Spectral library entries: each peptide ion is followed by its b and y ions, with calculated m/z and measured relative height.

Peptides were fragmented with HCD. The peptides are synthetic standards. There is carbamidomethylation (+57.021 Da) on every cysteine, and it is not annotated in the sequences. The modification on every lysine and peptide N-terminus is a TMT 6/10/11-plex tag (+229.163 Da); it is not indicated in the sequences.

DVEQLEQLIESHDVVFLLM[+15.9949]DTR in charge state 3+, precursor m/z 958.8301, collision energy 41
701.367 ... 999 = b4
276.167 ... 889 = y2
943.493 ... 629 = b6
1071.552 ... 559 = b7
814.451 ... 529 = b5
573.308 ... 430 = b3
1184.636 ... 270 = b8
883.444 ... 250 = b13²⁺
345.197 ... 190 = b1
444.266 ... 190 = b2
1297.720 ... 160 = b9
175.119 ... 140 = y1
1513.795 ... 130 = b11
932.978 ... 70 = b14²⁺
911.466 ... 40 = y7
1426.763 ... 40 = b10
391.194 ... 30 = y3
982.512 ... 30 = b15²⁺
1010.534 ... 30 = y8
1224.629 ... 30 = y10

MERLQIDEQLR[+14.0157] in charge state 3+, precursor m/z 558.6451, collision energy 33
559.320 ... 999 = y4
592.841 ... 999 = y9²⁺
490.253 ... 689 = b2
361.211 ... 310 = b1
558.308 ... 210 = b7²⁺
674.347 ... 210 = y5
686.858 ... 50 = b9²⁺
189.135 ... 40 = y1
743.400 ... 30 = b10²⁺
622.829 ... 20 = b8²⁺
787.431 ... 20 = y6
323.681 ... 10 = b3²⁺
430.277 ... 10 = y3

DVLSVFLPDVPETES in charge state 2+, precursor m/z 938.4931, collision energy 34
1003.603 ... 999 = b7
890.518 ... 869 = b6
562.235 ... 849 = y5
743.450 ... 569 = b5
1215.682 ... 410 = b9
644.382 ... 300 = b4
1314.751 ... 280 = b10
873.384 ... 180 = y8
557.350 ... 170 = b3
336.140 ... 140 = y3
444.266 ... 140 = b2
345.197 ... 80 = b1
661.304 ... 40 = y6
465.183 ... 20 = y4
235.092 ... 10 = y2
986.468 ... 10 = y9

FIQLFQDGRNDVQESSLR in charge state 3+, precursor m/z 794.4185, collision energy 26
630.818 ... 999 = y11²⁺
782.409 ... 350 = b11²⁺
1121.619 ... 270 = b7
818.437 ... 200 = y7
960.494 ... 150 = b14²⁺
462.267 ... 120 = y4
175.119 ... 70 = y1
1003.008 ... 60 = y17²⁺
377.239 ... 50 = b1
731.465 ... 50 = b4
618.381 ... 40 = b3
667.875 ... 40 = b9²⁺
719.368 ... 40 = y6
724.896 ... 40 = b10²⁺
895.973 ... 40 = b13²⁺
946.466 ... 40 = y16²⁺
1004.010 ... 40 = b15²⁺
1047.506 ... 40 = y9
591.310 ... 30 = y5
882.437 ... 30 = y15²⁺
1104.068 ... 30 = b17²⁺
490.323 ... 20 = b2

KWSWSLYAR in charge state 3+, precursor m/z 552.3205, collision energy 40
175.119 ... 999 = y1
567.329 ... 889 = b5²⁺
623.871 ... 320 = b6²⁺
1068.526 ... 310 = y8
523.813 ... 280 = b4²⁺
430.773 ... 260 = b3²⁺
882.447 ... 260 = y7
294.218 ... 220 = b1²⁺
609.336 ... 190 = y5
795.415 ... 190 = y6
705.403 ... 130 = b7²⁺
387.257 ... 120 = b2²⁺
522.303 ... 100 = y4
409.219 ... 80 = y3
587.428 ... 80 = b1
246.156 ... 70 = y2
1133.651 ... 60 = b5
773.507 ... 30 = b2
860.539 ... 30 = b3